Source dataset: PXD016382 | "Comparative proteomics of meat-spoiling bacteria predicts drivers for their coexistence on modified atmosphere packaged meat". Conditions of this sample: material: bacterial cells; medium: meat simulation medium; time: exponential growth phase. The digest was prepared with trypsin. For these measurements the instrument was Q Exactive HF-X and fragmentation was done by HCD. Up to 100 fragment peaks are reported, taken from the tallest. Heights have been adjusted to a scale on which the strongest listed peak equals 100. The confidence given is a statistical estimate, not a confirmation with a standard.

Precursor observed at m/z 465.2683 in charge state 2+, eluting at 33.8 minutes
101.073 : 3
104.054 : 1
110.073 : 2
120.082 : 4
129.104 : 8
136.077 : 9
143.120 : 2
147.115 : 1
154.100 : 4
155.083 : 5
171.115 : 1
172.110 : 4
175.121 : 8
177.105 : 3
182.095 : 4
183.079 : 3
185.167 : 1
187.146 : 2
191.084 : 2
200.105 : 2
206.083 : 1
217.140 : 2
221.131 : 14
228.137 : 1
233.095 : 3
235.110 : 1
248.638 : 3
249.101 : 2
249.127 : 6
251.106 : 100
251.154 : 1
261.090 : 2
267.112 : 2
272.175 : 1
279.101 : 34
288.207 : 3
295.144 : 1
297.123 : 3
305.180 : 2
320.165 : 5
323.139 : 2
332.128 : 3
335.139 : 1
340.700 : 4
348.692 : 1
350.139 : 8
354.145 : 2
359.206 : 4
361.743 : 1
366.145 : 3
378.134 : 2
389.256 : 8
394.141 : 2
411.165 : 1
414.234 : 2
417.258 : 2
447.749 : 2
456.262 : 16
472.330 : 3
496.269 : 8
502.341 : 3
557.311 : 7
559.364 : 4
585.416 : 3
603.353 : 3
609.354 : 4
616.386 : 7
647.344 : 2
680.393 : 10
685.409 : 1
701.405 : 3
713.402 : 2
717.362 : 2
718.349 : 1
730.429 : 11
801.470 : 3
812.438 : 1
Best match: QANGGLTLR
Estimated probability: 0.99
Molecular formula: C38H68N14O13 | Precursor mass error: +14.0 ppm | Explained intensity: 22% | Backbone bonds with an ion: 8 of 8 | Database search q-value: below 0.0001 | From protein: Coenzyme A biosynthesis bifunctional protein CoaBC (coaBC, A0ABM9V152) | Position in protein: 291-299 | Organism: Leuconostoc gasicomitatum | Order not shown by the fragments: none
Explained peaks: 175.121 y1; 288.207 y2; 389.256 y3; 502.341 y4; 559.364 y5; 616.386 y6; 730.429 y7; 801.470 y8; 200.105 b2; 713.402 y7-NH3; 182.095 b2-H2O; 183.079 b2-NH3; 297.123 b3-NH3; 354.145 b4-NH3; 411.165 b5-NH3; 101.073 a1; 172.110 a2; 456.262 prec-H2O++; 228.137 internal-GGL